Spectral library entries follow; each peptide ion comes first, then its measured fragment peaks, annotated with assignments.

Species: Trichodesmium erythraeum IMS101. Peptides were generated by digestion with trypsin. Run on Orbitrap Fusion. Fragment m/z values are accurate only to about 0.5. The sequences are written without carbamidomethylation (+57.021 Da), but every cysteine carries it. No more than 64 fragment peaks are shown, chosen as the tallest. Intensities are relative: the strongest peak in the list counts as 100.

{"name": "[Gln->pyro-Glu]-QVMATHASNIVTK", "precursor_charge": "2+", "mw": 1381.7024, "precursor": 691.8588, "Mz": [128.82,130.14,147.04,173.08,230.15,248.12,342.12,343.16,347.15,413.13,435.15,435.67,468.16,485.71,486.18,496.22,511.13,514.12,521.24,523.18,568.31,586.72,605.28,622.26,623.22,624.23,633.28,634.22,651.22,652.18,661.30,662.28,682.76,683.26,694.30,695.26,705.19,714.35,722.29,723.27,732.37,733.34,791.25,809.25,810.29,851.41,869.39,870.42,895.40,905.30,906.32,923.30,924.29,925.35,970.38,971.49,1008.42,1018.44,1036.39,1037.33,1038.39,1041.44,1135.43,1136.47], "abundance": [15,18,31,7,21,65,48,10,29,15,37,14,7,12,7,8,7,13,7,15,9,7,11,13,20,13,22,7,34,9,24,9,11,7,8,10,7,7,44,22,53,13,8,17,10,7,41,11,14,35,15,100,52,10,17,8,20,9,87,39,10,10,24,10], "ann": ["","","y1","","y2-H2O","y2","b3","","y3","b4","y8²⁺","","","y9²⁺","a5","b5-H2O","","b5","y10²⁺","","b11²⁺","y11²⁺","","","a6","","b6-H2O","","b6","b6 iso1","y6","y6 iso1","parent-H2O²⁺","","a7","","b7-NH3","y7-H2O","b7","b7 iso1","y7","y7 iso1","b8-H2O","b8","b8 iso1","y8-H2O","y8","y8 iso1","","b9-H2O","","b9","b9 iso1","","y9","y9 iso1","a10","b10-H2O","b10","b10 iso1","","y10","b11","b11 iso1"]}
Confidence in the match: 0.99

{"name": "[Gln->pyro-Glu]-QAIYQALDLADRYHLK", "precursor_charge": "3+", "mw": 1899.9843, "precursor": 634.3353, "Mz": [128.71,135.99,137.03,175.03,181.06,201.07,251.04,268.12,292.05,346.11,364.11,365.14,383.12,411.09,428.09,441.99,504.34,508.01,514.16,524.04,528.11,532.23,534.00,547.45,565.63,566.22,569.59,570.22,571.20,588.72,595.47,605.70,613.24,620.22,622.28,629.24,657.73,658.26,658.70,659.79,712.65,713.27,713.74,714.27,714.70,716.28,717.33,721.78,722.25,745.33,753.41,792.34,801.75,803.37,804.31,819.20,902.39,909.22,947.37,1015.43,1055.39,1094.33,1130.46,1131.46], "abundance": [13,100,14,21,14,19,13,12,39,17,16,20,16,15,13,12,16,13,15,13,27,19,20,18,24,23,14,16,13,15,21,13,14,14,15,20,50,49,14,12,13,48,25,16,16,15,18,20,20,12,20,12,12,20,24,13,21,23,17,18,14,16,18,21], "ann": ["","imm. Y","","","","","","a3","","","","","","","","","","","","","","","","","y9²⁺","","","b5-NH3","","","","","","","y10²⁺","","y11²⁺","b6","","","","y12-H2O²⁺ or y12-NH3²⁺","","","","y5","","y12²⁺","","","","","","y13²⁺","","","y7","","","y8","","","y9",""]}
Confidence in the match: 0.99